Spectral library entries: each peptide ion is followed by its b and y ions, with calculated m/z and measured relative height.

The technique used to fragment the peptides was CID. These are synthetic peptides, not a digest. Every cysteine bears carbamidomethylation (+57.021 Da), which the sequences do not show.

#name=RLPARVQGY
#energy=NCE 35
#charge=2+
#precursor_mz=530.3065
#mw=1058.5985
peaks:
> 182.081(60%) y1
> 239.103(30%) y2
> 297.695(25%) b5(2+)
> 347.188(25%) y6(2+)
> 367.245(30%) b3
> 411.259(100%) b7(2+)
> 438.282(5%) b4
> 439.770(95%) b8(2+)
> 466.230(20%) y4
> 594.383(5%) b5
> 693.452(20%) b6
> 878.532(20%) b8
> 903.505(10%) y8
//

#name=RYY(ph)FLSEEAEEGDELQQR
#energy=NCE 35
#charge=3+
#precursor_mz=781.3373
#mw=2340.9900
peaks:
> 272.664(2%) y4(2+)
> 303.178(16%) y2
> 320.172(1%) b2
> 355.639(2%) b4(2+)
> 394.698(2%) y6(2+)
> 412.181(2%) b5(2+)
> 431.236(46%) y3
> 455.697(3%) b6(2+)
> 487.731(3%) y8(2+)
> 520.218(2%) b7(2+)
> 544.320(27%) y4
> 552.252(4%) y9(2+)
> 563.201(7%) b3
> 584.739(12%) b8(2+)
> 587.770(4%) y10(2+)
> 620.258(25%) b9(2+)
> 652.292(4%) y11(2+)
> 673.363(17%) y5
> 684.779(34%) b10(2+)
> 710.270(9%) b4
> 716.813(6%) y12(2+)
> 749.300(74%) b11(2+)
> 760.329(41%) y13(2+)
> 788.390(11%) y6
> 823.354(12%) b5
> 835.325(14%) b13(2+)
> 845.411(46%) y7
> 890.405(8%) y15(2+)
> 899.846(50%) b14(2+)
> 910.386(8%) b6
> 956.388(100%) b15(2+)
> 974.454(18%) y8
> 1011.920(22%) y16(2+)
> 1020.417(72%) b16(2+)
> 1039.428(9%) b7
> 1084.446(43%) b17(2+)
> 1103.496(9%) y9
> 1168.471(14%) b8
> 1174.533(4%) y10
> 1239.508(8%) b9
> 1368.551(5%) b10
//

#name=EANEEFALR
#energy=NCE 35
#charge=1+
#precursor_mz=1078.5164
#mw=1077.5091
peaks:
> 359.240(4%) y3
> 444.173(3%) b4
> 506.309(64%) y4
> 573.215(5%) b5
> 635.351(67%) y5
> 720.284(4%) b6
> 764.394(11%) y6
> 791.321(7%) b7
> 878.437(13%) y7
> 904.405(9%) b8
> 949.474(100%) y8
//

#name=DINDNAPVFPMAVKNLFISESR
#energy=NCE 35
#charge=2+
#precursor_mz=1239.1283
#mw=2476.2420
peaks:
> 478.226(10%) y4
> 572.231(3%) b5
> 591.310(8%) y5
> 632.356(2%) y11(2+)
> 643.268(11%) b6
> 697.877(2%) y12(2+)
> 738.378(14%) y6
> 740.321(2%) b7
> 746.403(9%) y13(2+)
> 813.901(2%) b15(2+)
> 819.937(6%) y14(2+)
> 839.389(2%) b8
> 851.462(9%) y7
> 869.471(2%) y15(2+)
> 870.443(3%) b16(2+)
> 917.998(70%) y16(2+)
> 953.516(21%) y17(2+)
> 965.505(32%) y8
> 986.458(8%) b9
> 1000.519(2%) b18(2+)
> 1010.538(67%) y18(2+)
> 1068.051(6%) y19(2+)
> 1083.510(2%) b10
> 1093.600(25%) y9
> 1108.556(6%) b20(2+)
> 1125.073(15%) y20(2+)
> 1152.073(5%) b21(2+)
> 1181.615(35%) y21(2+)
> 1192.668(23%) y10
> 1214.551(7%) b11
> 1263.706(11%) y11
> 1285.588(4%) b12
> 1384.657(5%) b13
> 1394.746(3%) y12
> 1491.799(100%) y13
> 1512.752(1%) b14
> 1626.794(4%) b15
> 1638.867(41%) y14
> 1737.936(3%) y15
> 1739.879(5%) b16
> 1834.988(48%) y16
> 1886.947(5%) b17
> 1906.026(7%) y17
//

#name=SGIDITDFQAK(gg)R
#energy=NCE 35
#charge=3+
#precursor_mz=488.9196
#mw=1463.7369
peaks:
> 175.119(3%) y1
> 258.145(6%) b3
> 308.680(1%) y4(2+)
> 373.172(7%) b4
> 382.214(10%) y5(2+)
> 417.257(6%) y2
> 439.728(6%) y6(2+)
> 546.793(13%) y8(2+)
> 587.304(2%) b6
> 604.307(100%) y9(2+)
> 616.353(6%) y4
> 660.849(18%) y10(2+)
> 689.360(9%) y11(2+)
> 702.330(5%) b7
> 763.421(3%) y5
> 849.399(1%) b8
> 878.448(1%) y6
> 979.496(1%) y7
//

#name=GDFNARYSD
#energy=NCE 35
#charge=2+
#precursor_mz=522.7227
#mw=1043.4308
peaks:
> 173.056(5%) b2
> 221.077(13%) y2
> 270.624(2%) y4(2+)
> 320.124(7%) b3
> 363.164(1%) y6(2+)
> 384.140(20%) y3
> 412.688(3%) b7(2+)
> 434.167(14%) b4
> 436.698(66%) y7(2+)
> 456.204(65%) b8(2+)
> 494.212(100%) y8(2+)
> 505.204(57%) b5
> 540.241(29%) y4
> 611.278(33%) y5
> 661.305(28%) b6
> 725.321(32%) y6
> 824.369(25%) b7
> 872.390(8%) y7
> 911.401(18%) b8
//

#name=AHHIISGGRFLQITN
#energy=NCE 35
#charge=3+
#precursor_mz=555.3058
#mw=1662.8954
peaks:
> 234.108(9%) y2
> 347.193(4%) y3
> 465.257(1%) b9(2+)
> 475.251(6%) y4
> 538.791(3%) b10(2+)
> 595.333(10%) b11(2+)
> 659.362(23%) b6
> 659.878(28%) y12(2+)
> 716.384(69%) b7
> 766.428(100%) b14(2+)
//

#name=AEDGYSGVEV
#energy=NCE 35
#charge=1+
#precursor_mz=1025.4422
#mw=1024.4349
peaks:
> 316.114(1%) b3
> 373.135(4%) b4
> 490.251(13%) y5
> 536.199(7%) b5
> 623.231(9%) b6
> 653.314(3%) y6
> 680.252(10%) b7
> 710.336(4%) y7
> 779.321(100%) b8
> 825.362(9%) y8
> 908.363(77%) b9
//

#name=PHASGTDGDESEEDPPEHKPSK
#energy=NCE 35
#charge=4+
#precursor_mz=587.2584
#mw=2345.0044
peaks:
> 235.119(4%) b2
> 306.156(1%) b3
> 331.198(2%) y3
> 333.646(2%) b7(2+)
> 362.156(2%) b8(2+)
> 388.528(1%) y10(3+)
> 393.188(2%) b4
> 411.727(4%) y7(2+)
> 419.670(16%) b9(2+)
> 431.542(2%) y11(3+)
> 450.210(2%) b5
> 459.293(2%) y4
> 460.253(100%) y8(2+)
> 460.553(75%) y12(3+)
> 484.191(29%) b10(2+)
> 503.567(3%) y13(3+)
> 517.767(7%) y9(2+)
> 527.707(16%) b11(2+)
> 541.909(5%) y14(3+)
> 551.257(8%) b6
> 560.916(11%) y15(3+)
> 582.288(1%) y10(2+)
> 596.352(2%) y5
> 599.259(1%) y16(3+)
> 629.914(1%) b18(3+)
> 632.941(1%) y17(3+)
> 646.810(29%) y11(2+)
> 651.948(1%) y18(3+)
> 656.750(4%) b13(2+)
> 666.284(7%) b7
> 672.612(2%) b19(3+)
> 680.959(7%) y19(3+)
> 690.326(66%) y12(2+)
> 704.638(1%) y20(3+)
> 704.963(33%) b20(3+)
> 714.263(62%) b14(2+)
> 723.306(4%) b8
> 725.394(2%) y6
> 733.974(1%) b21(3+)
> 754.847(20%) y13(2+)
> 812.360(6%) y14(2+)
> 838.333(8%) b9
> 840.871(7%) y15(2+)
> 898.384(4%) y16(2+)
> 919.500(5%) y8
> 948.908(2%) y17(2+)
> 967.375(5%) b10
//

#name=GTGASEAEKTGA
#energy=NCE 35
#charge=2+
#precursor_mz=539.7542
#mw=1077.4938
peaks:
> 159.076(3%) b2
> 216.098(3%) b3
> 248.124(18%) y3
> 287.135(23%) b4
> 353.174(2%) y7(2+)
> 374.167(13%) b5
> 376.219(55%) y4
> 396.690(2%) y8(2+)
> 416.196(6%) b9(2+)
> 432.209(13%) y9(2+)
> 460.720(36%) y10(2+)
> 466.720(10%) b10(2+)
> 495.230(33%) b11(2+)
> 503.210(34%) b6
> 505.262(48%) y5
> 511.243(32%) y11(2+)
> 574.247(4%) b7
> 576.299(91%) y6
> 703.289(52%) b8
> 705.341(41%) y7
> 792.373(100%) y8
> 831.384(58%) b9
> 863.411(12%) y9
> 920.432(16%) y10
> 932.432(70%) b10
> 989.453(3%) b11
//

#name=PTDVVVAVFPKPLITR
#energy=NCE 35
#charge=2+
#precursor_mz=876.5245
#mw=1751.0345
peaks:
> 314.135(5%) b3
> 413.203(10%) b4
> 486.305(2%) y8(2+)
> 512.271(12%) b5
> 535.840(3%) y9(2+)
> 571.358(5%) y10(2+)
> 599.388(14%) y5
> 611.340(11%) b6
> 620.892(8%) y11(2+)
> 670.427(10%) y12(2+)
> 682.377(17%) b7
> 719.961(8%) y13(2+)
> 727.482(4%) y6
> 777.474(12%) y14(2+)
> 781.445(19%) b8
> 824.535(90%) y7
> 928.514(9%) b9
> 971.604(100%) y8
> 1070.672(53%) y9
> 1141.709(63%) y10
> 1240.778(41%) y11
> 1250.714(2%) b12
> 1339.846(13%) y12
> 1577.930(2%) b15
//

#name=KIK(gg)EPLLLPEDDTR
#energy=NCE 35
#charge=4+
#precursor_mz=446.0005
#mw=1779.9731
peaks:
> 242.186(5%) b2
> 253.614(10%) y4(2+)
> 276.167(15%) y2
> 307.187(17%) b4(2+)
> 350.562(17%) b8(3+)
> 355.713(1%) b5(2+)
> 366.662(41%) y6(2+)
> 382.913(12%) b9(3+)
> 391.194(17%) y3
> 412.255(8%) b6(2+)
> 423.204(5%) y7(2+)
> 425.927(63%) b10(3+)
> 464.270(13%) b11(3+)
> 468.797(34%) b7(2+)
> 479.746(3%) y8(2+)
> 484.324(2%) b3
> 502.612(8%) b12(3+)
> 506.221(48%) y4
> 525.340(100%) b8(2+)
> 536.288(1%) y9(2+)
> 573.866(21%) b9(2+)
> 584.814(23%) y10(2+)
> 613.367(8%) b4
> 635.263(6%) y5
> 638.387(10%) b10(2+)
> 695.901(3%) b11(2+)
> 732.316(9%) y6
> 823.504(1%) b6
> 936.588(2%) b7
> 1049.672(1%) b8
//

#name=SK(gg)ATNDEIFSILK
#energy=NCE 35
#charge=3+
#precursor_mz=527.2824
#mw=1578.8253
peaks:
> 187.144(1%) y3(2+)
> 201.111(4%) b3(2+)
> 260.197(5%) y2
> 304.194(6%) y5(2+)
> 308.656(1%) b5(2+)
> 330.177(8%) b2
> 360.736(19%) y6(2+)
> 366.170(11%) b6(2+)
> 373.281(4%) y3
> 401.214(6%) b3
> 425.258(3%) y7(2+)
> 430.691(39%) b7(2+)
> 460.313(20%) y4
> 482.771(21%) y8(2+)
> 487.233(54%) b8(2+)
> 502.262(9%) b4
> 539.793(1%) y9(2+)
> 560.767(5%) b9(2+)
> 590.316(3%) y10(2+)
> 604.283(4%) b10(2+)
> 607.381(100%) y5
> 616.305(11%) b5
> 625.835(8%) y11(2+)
> 660.825(8%) b11(2+)
> 717.367(11%) b12(2+)
> 720.465(46%) y6
> 731.332(10%) b6
> 746.904(2%) y12(2+)
> 849.508(7%) y7
> 860.374(27%) b7
> 973.458(3%) b8
//

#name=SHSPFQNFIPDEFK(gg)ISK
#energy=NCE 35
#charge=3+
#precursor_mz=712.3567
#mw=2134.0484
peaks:
> 225.098(3%) b2
> 234.145(2%) y2
> 312.130(2%) b3
> 342.659(1%) b6(2+)
> 347.229(2%) y3
> 368.721(1%) y5(2+)
> 399.680(2%) b7(2+)
> 409.183(1%) b4
> 433.243(2%) y6(2+)
> 473.214(28%) b8(2+)
> 529.756(16%) b9(2+)
> 539.282(73%) y8(2+)
> 556.251(2%) b5
> 578.283(1%) b10(2+)
> 589.367(2%) y4
> 595.824(6%) y9(2+)
> 669.359(2%) y10(2+)
> 684.310(5%) b6
> 736.435(3%) y5
> 798.353(7%) b7
> 865.478(3%) y6
> 894.921(2%) b14(2+)
> 912.470(13%) y14(2+)
> 945.421(29%) b8
> 951.463(2%) b15(2+)
> 955.986(16%) y15(2+)
> 980.505(3%) y7
> 994.979(2%) b16(2+)
> 1058.505(28%) b9
> 1077.557(100%) y8
> 1190.642(3%) y9
//